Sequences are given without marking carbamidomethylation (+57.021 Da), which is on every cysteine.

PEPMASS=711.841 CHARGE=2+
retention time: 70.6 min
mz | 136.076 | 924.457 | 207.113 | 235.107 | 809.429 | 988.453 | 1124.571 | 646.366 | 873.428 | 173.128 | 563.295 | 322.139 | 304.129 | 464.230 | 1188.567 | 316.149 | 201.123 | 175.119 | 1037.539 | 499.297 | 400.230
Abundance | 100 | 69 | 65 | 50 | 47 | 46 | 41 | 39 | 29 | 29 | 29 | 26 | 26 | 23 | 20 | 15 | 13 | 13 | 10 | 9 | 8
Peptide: YASLDYFVAM[+15.9949]AR (99%)
Elemental formula: C65H95N15O19S | Theoretical neutral mass: 1421.6649 Da | Matched intensity: 100% | Backbone bonds with an ion: 7 of 11 | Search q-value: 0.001 | Order not fixed by the main ion series: Y1-A2, Y6-F7, A9-A11
Peak identities:
y(1)+: 175.119
y(4)+: 464.230
y(5)+: 563.295
y(7)+: 873.428
y(8)+: 988.453
y(10)+: 1188.567
b(2)+: 235.107
b(3)+: 322.139
y(4)-CH4SO+: 400.230
y(5)-CH4SO+: 499.297
y(6)-CH4SO+: 646.366
y(7)-CH4SO+: 809.429
y(8)-CH4SO+: 924.457
y(9)-CH4SO+: 1037.539
y(10)-CH4SO+: 1124.571
b(3)-H2O+: 304.129
a(2)+: 207.113
internal SL-CO: 173.128
internal SL: 201.123
internal SLD: 316.149
immonium Y: 136.076

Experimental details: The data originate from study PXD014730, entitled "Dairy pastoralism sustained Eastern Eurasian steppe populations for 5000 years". Ancient dental calculus from individuals at archaeological sites in the Eastern Eurasian steppe was analysed by shotgun proteomics to detect dietary milk proteins. The aim was to date the onset of ruminant and horse dairying across about 5000 years. Conditions of this sample: organism: Homo sapiens (ancient); material: dental calculus; extract: demineralized, SP3 protein extraction. Proteolysis was carried out with trypsin. Spectra from Q Exactive.